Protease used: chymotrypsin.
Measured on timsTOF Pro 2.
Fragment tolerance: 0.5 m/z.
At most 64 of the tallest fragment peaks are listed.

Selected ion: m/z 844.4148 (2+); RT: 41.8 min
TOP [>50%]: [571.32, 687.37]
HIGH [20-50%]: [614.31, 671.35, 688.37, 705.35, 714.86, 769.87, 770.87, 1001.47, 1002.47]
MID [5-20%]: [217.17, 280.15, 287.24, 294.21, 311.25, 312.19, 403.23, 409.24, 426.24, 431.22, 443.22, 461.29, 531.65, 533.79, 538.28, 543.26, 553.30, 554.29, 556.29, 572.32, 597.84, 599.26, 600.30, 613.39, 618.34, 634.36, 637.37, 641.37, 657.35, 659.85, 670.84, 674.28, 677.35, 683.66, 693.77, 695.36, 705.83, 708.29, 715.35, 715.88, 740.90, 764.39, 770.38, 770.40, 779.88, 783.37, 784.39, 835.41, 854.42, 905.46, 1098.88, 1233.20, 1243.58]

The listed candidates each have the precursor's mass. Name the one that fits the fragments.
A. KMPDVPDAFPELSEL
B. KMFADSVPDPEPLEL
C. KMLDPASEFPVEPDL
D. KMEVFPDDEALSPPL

(A)

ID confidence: very high, 99%
Explained peaks: 443.22 = y4-H2O, 461.29 = y4, 543.26 = a5, 553.30 = b5-H2O, 554.29 = b5-NH3, 571.32 = b5, 687.37 = y6, 688.37 = y6 M+1, 783.37 = b7, 835.41 = p-H2O²⁺, 854.42 = b8, 905.46 = y8, 1001.47 = b9